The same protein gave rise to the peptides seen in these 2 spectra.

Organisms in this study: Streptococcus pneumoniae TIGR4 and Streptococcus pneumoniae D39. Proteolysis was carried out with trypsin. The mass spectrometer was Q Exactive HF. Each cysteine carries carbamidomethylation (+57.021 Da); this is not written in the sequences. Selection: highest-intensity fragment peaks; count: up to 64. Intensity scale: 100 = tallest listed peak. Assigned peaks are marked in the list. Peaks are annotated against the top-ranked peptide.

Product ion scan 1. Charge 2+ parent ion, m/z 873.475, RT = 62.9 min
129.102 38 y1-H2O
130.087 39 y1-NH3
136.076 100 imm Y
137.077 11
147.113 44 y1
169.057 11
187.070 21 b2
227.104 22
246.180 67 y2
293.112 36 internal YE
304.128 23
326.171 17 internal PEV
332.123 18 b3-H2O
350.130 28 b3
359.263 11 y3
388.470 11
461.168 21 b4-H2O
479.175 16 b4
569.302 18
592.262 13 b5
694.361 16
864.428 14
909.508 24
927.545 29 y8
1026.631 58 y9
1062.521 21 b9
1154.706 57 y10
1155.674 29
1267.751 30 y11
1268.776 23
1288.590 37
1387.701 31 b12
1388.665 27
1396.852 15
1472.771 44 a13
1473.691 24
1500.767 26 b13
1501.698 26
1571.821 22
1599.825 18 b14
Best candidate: EGYELQVSRPEVIVK (99%)

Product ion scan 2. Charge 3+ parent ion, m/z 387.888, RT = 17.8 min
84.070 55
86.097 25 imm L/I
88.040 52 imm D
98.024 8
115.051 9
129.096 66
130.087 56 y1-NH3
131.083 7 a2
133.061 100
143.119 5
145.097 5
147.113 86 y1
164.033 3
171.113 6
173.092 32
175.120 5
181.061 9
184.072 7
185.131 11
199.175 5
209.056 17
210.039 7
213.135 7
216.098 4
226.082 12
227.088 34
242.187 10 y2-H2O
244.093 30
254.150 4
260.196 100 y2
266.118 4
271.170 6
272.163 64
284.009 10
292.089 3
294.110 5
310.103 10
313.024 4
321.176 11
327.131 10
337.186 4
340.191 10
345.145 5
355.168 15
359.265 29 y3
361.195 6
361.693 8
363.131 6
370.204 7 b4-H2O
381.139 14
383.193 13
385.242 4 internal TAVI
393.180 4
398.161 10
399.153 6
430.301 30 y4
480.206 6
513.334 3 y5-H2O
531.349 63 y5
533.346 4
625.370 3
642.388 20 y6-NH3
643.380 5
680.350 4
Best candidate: SATKDQTAVIK (99%)

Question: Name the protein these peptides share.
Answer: Large ribosomal subunit assembly factor BipA (bipA, A0A0H2ZQ39, Streptococcus pneumoniae).

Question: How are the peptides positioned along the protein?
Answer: EGYELQVSRPEVIVK (381-395), SATKDQTAVIK (553-563).

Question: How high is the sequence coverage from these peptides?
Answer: 4% coverage, from 26 of 613 residues.